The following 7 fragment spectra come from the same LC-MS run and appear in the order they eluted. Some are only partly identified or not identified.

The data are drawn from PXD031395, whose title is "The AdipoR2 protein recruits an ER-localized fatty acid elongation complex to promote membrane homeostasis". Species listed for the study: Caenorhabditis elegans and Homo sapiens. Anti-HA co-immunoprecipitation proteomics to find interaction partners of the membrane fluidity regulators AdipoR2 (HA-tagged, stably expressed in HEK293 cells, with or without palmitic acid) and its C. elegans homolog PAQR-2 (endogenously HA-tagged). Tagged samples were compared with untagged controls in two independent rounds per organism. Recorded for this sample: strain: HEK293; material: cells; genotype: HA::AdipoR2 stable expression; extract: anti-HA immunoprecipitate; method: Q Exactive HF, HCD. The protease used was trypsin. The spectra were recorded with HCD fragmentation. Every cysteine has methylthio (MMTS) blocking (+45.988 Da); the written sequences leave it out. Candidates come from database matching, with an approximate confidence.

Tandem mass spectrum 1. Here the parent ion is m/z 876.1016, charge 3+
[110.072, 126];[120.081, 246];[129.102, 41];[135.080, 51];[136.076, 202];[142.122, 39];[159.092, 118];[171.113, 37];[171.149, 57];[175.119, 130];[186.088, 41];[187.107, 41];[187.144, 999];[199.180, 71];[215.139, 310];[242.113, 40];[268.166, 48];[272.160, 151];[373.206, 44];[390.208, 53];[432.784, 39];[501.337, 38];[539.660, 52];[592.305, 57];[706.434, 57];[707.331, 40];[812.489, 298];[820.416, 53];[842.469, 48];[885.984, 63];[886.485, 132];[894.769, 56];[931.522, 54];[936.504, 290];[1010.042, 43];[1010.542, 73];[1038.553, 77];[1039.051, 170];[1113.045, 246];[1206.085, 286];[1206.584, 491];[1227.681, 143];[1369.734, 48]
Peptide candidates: {"TLGECGFTSQTARPQAPATVGLAFR as its M+1 isotope": "good, 90%"}
Chemical formula: C113H181N33O35S2 | Protein: Elongin-B (ELOB, Q15370) | Protein positions: 56-80 | Species: Homo sapiens
Ion assignments: 120.081 imm(F), 171.113 int LG, 175.119 y1+, 187.144 a2+, 215.139 b2+, 272.160 b3+, 842.469 y16++, 885.984 y17++, 886.485 y17++ iso1, 936.504 y18++, 1010.042 y19++, 1010.542 y19++ iso1, 1038.553 y20++, 1039.051 y20++ iso1, 1113.045 y21++, 1206.085 y23++, 1206.584 y23++ iso1, 1227.681 y12+

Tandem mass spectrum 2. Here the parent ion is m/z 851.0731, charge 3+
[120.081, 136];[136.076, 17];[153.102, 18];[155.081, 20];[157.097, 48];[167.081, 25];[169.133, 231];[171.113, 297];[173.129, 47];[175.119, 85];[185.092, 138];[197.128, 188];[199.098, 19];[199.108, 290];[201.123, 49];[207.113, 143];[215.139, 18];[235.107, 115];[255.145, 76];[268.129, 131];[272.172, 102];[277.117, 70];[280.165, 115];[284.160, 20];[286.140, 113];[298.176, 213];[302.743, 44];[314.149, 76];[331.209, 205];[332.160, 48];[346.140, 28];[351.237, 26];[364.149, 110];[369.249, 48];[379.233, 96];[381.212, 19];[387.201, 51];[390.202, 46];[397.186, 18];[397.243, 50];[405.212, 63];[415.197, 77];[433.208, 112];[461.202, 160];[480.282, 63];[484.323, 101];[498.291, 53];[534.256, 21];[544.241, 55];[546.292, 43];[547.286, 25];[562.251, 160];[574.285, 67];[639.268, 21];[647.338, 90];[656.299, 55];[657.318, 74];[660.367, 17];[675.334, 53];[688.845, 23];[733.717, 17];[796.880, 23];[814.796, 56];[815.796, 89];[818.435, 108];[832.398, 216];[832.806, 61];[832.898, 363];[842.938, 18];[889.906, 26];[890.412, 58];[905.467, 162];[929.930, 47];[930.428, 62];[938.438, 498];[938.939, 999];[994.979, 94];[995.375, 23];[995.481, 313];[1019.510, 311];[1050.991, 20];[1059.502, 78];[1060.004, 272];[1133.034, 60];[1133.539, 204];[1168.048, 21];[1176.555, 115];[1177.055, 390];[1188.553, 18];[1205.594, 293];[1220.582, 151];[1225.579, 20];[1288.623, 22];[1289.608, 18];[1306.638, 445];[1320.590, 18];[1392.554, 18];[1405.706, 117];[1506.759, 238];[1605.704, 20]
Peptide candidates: {"TPSFELPDASERPPTYCELVPR as its M+1 isotope": "firm, 99%"}
Chemical formula: C112H172N28O36S2 | Protein: SH2 domain-containing protein 3A (SH2D3A, Q9BRG2) | Protein positions: 216-237 | Species: Homo sapiens
Ion assignments: 120.081 imm(F), 136.076 imm(Y), 171.113 a2+, 175.119 y1+, 199.108 b2+, 255.145 y2-NH3+, 268.129 b3-H2O+, 272.172 y2+, 286.140 b3+, 314.149 int PSF-H2O, 332.160 int PSF, 346.140 int SFE-H2O, 364.149 int SFE, 390.202 int FEL, 405.212 a4+, 415.197 b4-H2O+, 433.208 b4+, 461.202 int PSFE, 484.323 y4+, 534.256 a5+, 544.241 b5-H2O+, 562.251 b5+, 574.285 int PSFEL, 647.338 a6+, 656.299 int PDASER, 657.318 b6-H2O+, 675.334 b6+, 688.845 y11++, 796.880 y13++, 832.398 y14++, 832.898 y14++ iso1, 889.906 y15++, 890.412 y15++ iso1, 929.930 y16-NH3++, 930.428 y16-NH3++ iso1, 938.438 y16++, 938.939 y16++ iso1, 994.979 y17++, 995.481 y17++ iso1, 1050.991 y18-NH3++, 1059.502 y18++, 1060.004 y18++ iso1, 1133.034 y19++, 1133.539 y19++ iso1, 1168.048 y20-NH3++, 1176.555 y20++, 1177.055 y20++ iso1, 1188.553 b21++, 1220.582 y10+

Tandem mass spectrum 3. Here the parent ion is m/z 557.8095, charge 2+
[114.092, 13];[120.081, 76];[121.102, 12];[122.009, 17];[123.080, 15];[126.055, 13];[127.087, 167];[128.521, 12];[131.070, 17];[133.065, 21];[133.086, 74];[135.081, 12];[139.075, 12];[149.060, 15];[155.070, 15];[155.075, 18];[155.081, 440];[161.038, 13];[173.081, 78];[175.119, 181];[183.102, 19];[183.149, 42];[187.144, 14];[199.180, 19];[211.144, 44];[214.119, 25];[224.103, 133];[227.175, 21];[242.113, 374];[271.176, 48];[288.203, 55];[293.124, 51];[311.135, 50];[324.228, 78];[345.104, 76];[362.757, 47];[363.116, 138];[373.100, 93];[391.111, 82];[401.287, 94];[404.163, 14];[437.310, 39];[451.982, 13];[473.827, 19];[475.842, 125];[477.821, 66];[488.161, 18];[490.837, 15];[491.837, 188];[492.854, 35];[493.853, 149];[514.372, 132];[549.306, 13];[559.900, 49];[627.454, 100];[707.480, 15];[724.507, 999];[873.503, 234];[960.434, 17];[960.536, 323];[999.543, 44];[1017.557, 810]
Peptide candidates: {"PGSCPIILIR": "firm, 99%"}
Chemical formula: C49H87N13O12S2 | Mass error: +0.5 ppm | Protein: Elafin (PI3, P19957) | Protein positions: 73-82 | Species: Homo sapiens
Ion assignments: 127.087 a2+, 155.081 b2+, 175.119 y1+, 183.149 int PI-CO, 199.180 int II-CO, 211.144 int PI, 214.119 a3+, 224.103 b3-H2O+, 227.175 int II, 242.113 b3+, 271.176 y2-NH3+, 288.203 y2+, 324.228 int PII, 362.757 y6++, 363.116 a4+, 373.100 b4-H2O+, 391.111 b4+, 401.287 y3+, 437.310 int PIIL, 488.161 b5+, 514.372 y4+, 627.454 y5+, 707.480 y6-NH3+, 724.507 y6+, 873.503 y7+, 960.536 y8+, 999.543 y9-H2O+, 1017.557 y9+

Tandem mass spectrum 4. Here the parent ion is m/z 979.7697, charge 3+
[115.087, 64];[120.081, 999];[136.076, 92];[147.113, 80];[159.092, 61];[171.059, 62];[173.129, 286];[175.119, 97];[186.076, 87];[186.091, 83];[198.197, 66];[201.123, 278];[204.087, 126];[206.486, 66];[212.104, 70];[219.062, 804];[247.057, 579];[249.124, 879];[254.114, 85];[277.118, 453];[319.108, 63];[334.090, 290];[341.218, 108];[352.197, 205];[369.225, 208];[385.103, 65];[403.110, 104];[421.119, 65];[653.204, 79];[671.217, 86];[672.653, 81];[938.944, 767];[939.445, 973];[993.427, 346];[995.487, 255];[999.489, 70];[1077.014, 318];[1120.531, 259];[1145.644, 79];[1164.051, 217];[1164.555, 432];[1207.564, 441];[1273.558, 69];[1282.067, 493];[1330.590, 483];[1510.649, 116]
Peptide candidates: {"FEPCSSSYLPLRPSEGFPNYCTPPR as its M+1 isotope": "firm, 99%"}
Chemical formula: C130H190N32O38S4 | Protein: Keratinocyte proline-rich protein (KPRP, Q5T749) | Protein positions: 275-299 | Species: Homo sapiens
Ion assignments: 120.081 imm(F), 136.076 imm(Y), 175.119 y1+, 212.104 int PN, 219.062 int PC-CO, 247.057 int PC, 249.124 a2+, 277.118 b2+, 334.090 int PCS, 352.197 y3-NH3+, 369.225 y3+, 421.119 int PCSS, 671.217 int PCSSSY, 938.944 y16++, 939.445 y16++ iso1, 993.427 y8+, 995.487 y17++, 1077.014 y18++, 1120.531 y19++, 1164.051 y20++, 1164.555 y20++ iso1, 1207.564 y21++, 1273.558 y22-NH3++, 1282.067 y22++, 1330.590 y23++, 1510.649 y13+

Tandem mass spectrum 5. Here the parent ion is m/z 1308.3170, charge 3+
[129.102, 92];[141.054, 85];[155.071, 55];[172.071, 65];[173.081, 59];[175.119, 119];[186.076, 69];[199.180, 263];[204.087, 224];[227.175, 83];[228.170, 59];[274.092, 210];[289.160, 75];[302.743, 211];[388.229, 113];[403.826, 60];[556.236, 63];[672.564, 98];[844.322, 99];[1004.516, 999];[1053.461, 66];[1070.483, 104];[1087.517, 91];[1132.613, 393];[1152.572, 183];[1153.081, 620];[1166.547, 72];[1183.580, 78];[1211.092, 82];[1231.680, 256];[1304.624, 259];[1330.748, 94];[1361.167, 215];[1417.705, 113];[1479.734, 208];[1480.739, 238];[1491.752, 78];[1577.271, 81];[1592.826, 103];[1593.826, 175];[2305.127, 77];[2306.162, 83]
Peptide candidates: {"ILQGNENGNFIISTDPNTN[Deamidated]EGVLCVVKPLNYEVNR as its M+2 isotope": "tentative, 45%", "ILQGNENGNFIISTDPN[Deamidated]TNEGVLCVVKPLNYEVNR as its M+2 isotope": "tentative, 40%"}
Protein: Desmocollin-1 (DSC1, Q08554) | Protein positions: 394-428 | Species: Homo sapiens
Ion assignments (top candidate): 172.071 int GN, 175.119 y1+, 199.180 a2+, 227.175 b2+, 228.170 int VK, 289.160 y2+, 388.229 y3+, 1004.516 y8+, 1070.483 b10-NH3+, 1087.517 b10+, 1132.613 y9+, 1183.580 b11-NH3+, 1231.680 y10+, 1304.624 y23++, 1330.748 y11+, 1361.167 y24++, 1417.705 y25++, 1479.734 y12+, 1480.739 y12+ iso1, 1592.826 y13+, 1593.826 y13+ iso1, 2305.127 y20+

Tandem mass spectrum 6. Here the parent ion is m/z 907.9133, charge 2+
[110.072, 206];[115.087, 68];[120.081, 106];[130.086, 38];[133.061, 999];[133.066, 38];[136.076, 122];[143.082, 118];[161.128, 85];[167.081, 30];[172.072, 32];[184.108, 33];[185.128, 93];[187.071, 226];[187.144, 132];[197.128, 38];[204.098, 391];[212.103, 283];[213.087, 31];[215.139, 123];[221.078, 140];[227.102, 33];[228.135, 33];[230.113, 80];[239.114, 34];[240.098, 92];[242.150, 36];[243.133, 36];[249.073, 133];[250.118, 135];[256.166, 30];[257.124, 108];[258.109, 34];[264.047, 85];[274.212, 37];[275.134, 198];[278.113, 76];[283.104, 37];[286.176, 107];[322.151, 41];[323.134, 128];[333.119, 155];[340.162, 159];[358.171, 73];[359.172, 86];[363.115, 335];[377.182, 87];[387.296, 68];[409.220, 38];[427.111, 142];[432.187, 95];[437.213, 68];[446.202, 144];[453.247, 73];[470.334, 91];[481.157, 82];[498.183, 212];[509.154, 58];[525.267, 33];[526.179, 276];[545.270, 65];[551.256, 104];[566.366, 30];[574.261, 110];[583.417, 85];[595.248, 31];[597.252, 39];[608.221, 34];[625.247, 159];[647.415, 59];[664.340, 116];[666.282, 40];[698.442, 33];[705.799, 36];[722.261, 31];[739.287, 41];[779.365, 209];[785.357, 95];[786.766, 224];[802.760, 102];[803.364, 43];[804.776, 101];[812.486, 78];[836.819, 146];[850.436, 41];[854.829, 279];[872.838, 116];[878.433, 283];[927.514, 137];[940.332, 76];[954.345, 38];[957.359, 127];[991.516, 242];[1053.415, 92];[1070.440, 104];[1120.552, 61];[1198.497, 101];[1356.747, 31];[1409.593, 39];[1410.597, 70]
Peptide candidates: {"VCNYVNW[Dioxidation]IQQTIAAN": "good, 90%"}
Chemical formula: C78H119N21O25S2 | Mass error: -0.4 ppm | Protein: Trypsin (P00761) | Protein positions: 217-231 | Species: Sus scrofa
Ion assignments: 133.061 y1+, 136.076 imm(Y), 187.071 y2-NH3+, 204.098 y2+, 221.078 a2+, 249.073 b2+, 256.166 int IAA, 257.124 y3-H2O+, 258.109 y3-NH3+, 275.134 y3+, 286.176 int TIA, 340.162 int QQT-H2O, 358.171 int QQT, 363.115 b3+, 377.182 int NYV, 427.111 int CNY, 432.187 int VNW[Dioxidation], 446.202 int NW[Dioxidation]I, 498.183 a4+, 509.154 b4-NH3+, 526.179 b4+, 545.270 int VNW[Dioxidation]I, 574.261 int NW[Dioxidation]IQ, 595.248 int YVNW[Dioxidation], 597.252 a5+, 608.221 b5-NH3+, 625.247 b5+, 722.261 b6-NH3+, 739.287 b6+, 940.332 b7-NH3+, 957.359 b7+, 1053.415 b8-NH3+, 1070.440 b8+, 1198.497 b9+, 1409.593 b11-H2O+

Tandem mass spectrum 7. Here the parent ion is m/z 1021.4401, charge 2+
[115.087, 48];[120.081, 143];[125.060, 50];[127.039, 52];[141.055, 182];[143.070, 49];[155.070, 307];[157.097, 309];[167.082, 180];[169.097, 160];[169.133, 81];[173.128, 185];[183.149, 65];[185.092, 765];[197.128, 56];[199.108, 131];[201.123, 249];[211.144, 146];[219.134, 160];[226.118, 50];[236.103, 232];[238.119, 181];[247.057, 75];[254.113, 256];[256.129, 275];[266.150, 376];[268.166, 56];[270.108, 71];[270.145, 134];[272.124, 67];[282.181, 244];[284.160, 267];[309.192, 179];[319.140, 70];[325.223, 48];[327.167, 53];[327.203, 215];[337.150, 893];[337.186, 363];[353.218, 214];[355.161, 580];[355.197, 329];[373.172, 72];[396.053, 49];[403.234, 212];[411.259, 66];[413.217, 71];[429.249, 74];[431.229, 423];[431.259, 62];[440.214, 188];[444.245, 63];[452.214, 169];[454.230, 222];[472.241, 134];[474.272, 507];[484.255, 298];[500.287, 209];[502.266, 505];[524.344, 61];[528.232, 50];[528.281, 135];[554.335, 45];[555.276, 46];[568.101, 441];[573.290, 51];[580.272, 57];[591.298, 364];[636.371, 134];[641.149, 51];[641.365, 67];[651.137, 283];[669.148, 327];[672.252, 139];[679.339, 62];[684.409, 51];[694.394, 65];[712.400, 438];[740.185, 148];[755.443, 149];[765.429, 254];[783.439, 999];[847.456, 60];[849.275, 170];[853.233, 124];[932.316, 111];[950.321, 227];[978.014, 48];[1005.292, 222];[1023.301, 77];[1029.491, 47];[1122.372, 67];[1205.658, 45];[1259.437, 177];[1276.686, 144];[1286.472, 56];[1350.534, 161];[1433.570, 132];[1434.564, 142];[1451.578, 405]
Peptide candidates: {"APSVFPLAPCCGDTPSSTVT": "firm, 99%"}
Chemical formula: C86H136N20O29S4 | Mass error: -0.4 ppm
Ion assignments: 120.081 imm(F), 169.097 b2+, 201.123 y2-H2O+, 219.134 y2+, 238.119 b3-H2O+, 254.113 int PSS-H2O, 256.129 b3+, 266.150 int PSV-H2O, 272.124 int PSS, 282.181 int PLA, 284.160 int PSV, 327.203 a4+, 337.186 b4-H2O+, 355.197 b4+, 373.172 int TPSS, 396.053 int PCC, 429.249 int FPLA, 431.229 int PSVF, 472.241 int PSSTV, 474.272 a5+, 484.255 b5-H2O+, 502.266 b5+, 528.232 int PLAPC, 528.281 int PSVFP, 568.101 int PCCGD, 573.290 y6-H2O+, 591.298 y6+, 641.365 int PSVFPL, 669.148 int PCCGDT, 684.409 a7+, 694.394 b7-H2O+, 712.400 b7+, 755.443 a8+, 765.429 b8-H2O+, 783.439 b8+, 1029.491 b10+, 1259.437 y12+, 1350.534 b13+, 1433.570 b14-H2O+, 1434.564 b14-H2O+ iso1, 1451.578 b14+